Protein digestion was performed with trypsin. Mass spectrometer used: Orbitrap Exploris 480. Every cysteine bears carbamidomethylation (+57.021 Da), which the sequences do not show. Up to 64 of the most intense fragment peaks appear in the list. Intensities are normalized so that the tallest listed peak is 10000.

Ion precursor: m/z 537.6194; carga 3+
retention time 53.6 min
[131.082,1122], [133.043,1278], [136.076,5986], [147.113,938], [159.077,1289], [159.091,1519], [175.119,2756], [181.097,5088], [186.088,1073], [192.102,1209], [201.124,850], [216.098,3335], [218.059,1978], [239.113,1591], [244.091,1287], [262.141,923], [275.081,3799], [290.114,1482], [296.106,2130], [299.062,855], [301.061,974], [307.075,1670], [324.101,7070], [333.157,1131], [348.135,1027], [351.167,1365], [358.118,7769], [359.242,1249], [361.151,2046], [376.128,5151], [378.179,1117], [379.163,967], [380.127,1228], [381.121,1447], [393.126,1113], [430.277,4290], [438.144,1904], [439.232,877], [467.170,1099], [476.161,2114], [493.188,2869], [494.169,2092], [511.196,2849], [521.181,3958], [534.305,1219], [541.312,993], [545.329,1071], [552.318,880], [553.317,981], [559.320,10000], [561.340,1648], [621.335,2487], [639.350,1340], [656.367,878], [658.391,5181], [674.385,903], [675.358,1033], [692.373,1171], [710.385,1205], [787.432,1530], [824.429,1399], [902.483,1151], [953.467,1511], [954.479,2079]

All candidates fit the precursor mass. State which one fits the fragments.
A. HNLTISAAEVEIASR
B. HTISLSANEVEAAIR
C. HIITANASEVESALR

B. Matching b and y ions: 3 for A, 13 for B and 3 for C.

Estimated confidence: 0.99
Identified fragments: y_5 559.320, y_6 658.391, y_4 430.277, y_1 175.119, b_6-H2O 621.335, b_2 239.113, y_7 787.432, b_9 953.467, b_8 824.429, b_6 639.350, y_3 359.242, b_5-H2O 534.305, b_7 710.385, b_7-H2O 692.373, y_5-H2O 541.312, b_5 552.318, b_4 439.232